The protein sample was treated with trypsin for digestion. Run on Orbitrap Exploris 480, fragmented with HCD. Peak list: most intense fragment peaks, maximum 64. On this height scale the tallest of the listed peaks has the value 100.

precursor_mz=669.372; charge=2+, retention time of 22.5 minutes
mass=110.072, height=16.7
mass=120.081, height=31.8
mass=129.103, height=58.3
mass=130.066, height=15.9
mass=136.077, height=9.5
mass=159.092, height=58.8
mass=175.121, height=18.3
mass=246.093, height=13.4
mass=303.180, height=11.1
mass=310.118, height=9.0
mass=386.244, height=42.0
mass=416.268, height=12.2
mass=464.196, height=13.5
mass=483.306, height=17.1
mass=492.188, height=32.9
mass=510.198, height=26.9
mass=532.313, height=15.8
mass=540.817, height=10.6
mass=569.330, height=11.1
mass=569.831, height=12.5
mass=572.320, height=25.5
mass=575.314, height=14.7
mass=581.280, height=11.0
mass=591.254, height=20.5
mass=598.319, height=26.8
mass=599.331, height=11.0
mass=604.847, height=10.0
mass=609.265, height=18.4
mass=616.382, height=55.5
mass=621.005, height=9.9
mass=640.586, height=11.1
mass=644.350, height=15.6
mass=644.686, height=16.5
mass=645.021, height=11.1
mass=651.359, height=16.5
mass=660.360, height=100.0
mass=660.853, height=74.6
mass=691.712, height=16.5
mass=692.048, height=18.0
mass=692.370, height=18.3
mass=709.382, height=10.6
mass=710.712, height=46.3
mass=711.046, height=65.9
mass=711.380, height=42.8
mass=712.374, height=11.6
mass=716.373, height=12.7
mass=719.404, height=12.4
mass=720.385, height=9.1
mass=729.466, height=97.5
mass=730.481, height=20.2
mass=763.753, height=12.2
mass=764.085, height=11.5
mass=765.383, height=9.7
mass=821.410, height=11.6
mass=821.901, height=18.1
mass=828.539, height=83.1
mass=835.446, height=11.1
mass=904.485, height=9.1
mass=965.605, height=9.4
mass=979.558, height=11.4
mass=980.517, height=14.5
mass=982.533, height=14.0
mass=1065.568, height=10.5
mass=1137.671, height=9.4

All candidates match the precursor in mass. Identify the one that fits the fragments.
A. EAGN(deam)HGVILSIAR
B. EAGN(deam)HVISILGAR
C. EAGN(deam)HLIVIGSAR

B

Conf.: fairly high
Peak annotations: 110.07 [immonium H] | 175.12 [y1] | 303.18 [y3] | 310.12 [GN(deam)H internal] | 416.27 [y4] | 483.31 [y9 2+] | 492.19 [b5-H2O] | 510.20 [b5] | 532.31 [y10-NH3 2+] | 540.82 [y10 2+] | 569.33 [y11 2+] | 569.83 [y11 2+ isotope] | 591.25 [b6-H2O] | 604.85 [y12 2+] | 609.27 [b6] | 616.38 [y6] | 660.36 [parent-H2O 2+] | 660.85 [parent-NH3 2+] | 729.47 [y7] | 828.54 [y8] | 965.61 [y9]